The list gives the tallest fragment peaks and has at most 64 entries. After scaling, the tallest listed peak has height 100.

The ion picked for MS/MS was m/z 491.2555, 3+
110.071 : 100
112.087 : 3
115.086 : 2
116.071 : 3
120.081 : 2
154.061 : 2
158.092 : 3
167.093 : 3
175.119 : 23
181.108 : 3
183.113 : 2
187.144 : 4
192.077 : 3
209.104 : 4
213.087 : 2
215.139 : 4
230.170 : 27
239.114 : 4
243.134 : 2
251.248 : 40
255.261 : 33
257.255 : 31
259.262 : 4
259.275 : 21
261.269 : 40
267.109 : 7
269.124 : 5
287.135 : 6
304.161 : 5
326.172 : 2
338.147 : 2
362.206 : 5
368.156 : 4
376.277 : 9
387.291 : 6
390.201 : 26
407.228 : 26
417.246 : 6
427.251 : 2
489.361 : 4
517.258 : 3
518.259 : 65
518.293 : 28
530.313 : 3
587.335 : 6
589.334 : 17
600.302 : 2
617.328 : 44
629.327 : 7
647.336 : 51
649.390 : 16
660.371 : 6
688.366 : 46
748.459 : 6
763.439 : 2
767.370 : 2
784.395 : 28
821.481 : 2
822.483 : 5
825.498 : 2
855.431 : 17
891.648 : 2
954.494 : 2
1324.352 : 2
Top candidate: (tmt)-C(cam)QVAHETIER (confidence 99%)
Modifications: a TMT 6/10/11-plex tag on the N-terminus and carbamidomethylation on C1
Elemental formula: C58[13C]4H103N18[15N]O20S
Error: -0.4 ppm
Bond coverage: 9 of 9
Protein match: Uncharacterized protein (MGAL_10B005399, A0A8B6FD06)
Protein positions: 72-81
Protein's organism: Mytilus galloprovincialis
Measured neutral mass: 1470.745 Da
Interpreted peaks: immonium H (110.07), immonium R-NH3 (112.09), y1-NH3 (158.09), y1 (175.12), AH-CO internal (181.11), TI-CO internal (187.14), AH internal (209.10), TI internal (215.14), intact tag (230.17), HE-CO internal (239.11), IE internal (243.13), HE internal (267.11), y2-NH3 (287.14), y2 (304.16), AHE internal (338.15), a1 (362.21), HET internal (368.16), b1 (390.20), y3 (417.25), b2 (518.26), y4 (518.29), a3 (589.33), b3-NH3 (600.30), b3 (617.33), y5-H2O (629.33), y5 (647.34), a4 (660.37), b4 (688.37), y6-NH3 (767.37), y6 (784.40), y7 (855.43), y8 (954.49)

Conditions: The sample under study is from Mytilus galloprovincialis. Conditions of this sample: run type: fraction series; material: gills; mixed conditions: control, solvent control (acetone) and TDCPP 10 µg/L at 7 and 28 days; extract: high pH reversed-phase peptide fraction; fraction: fraction 4. The proteins underwent trypsin digestion. Mass spectrometer used: LTQ Orbitrap Elite.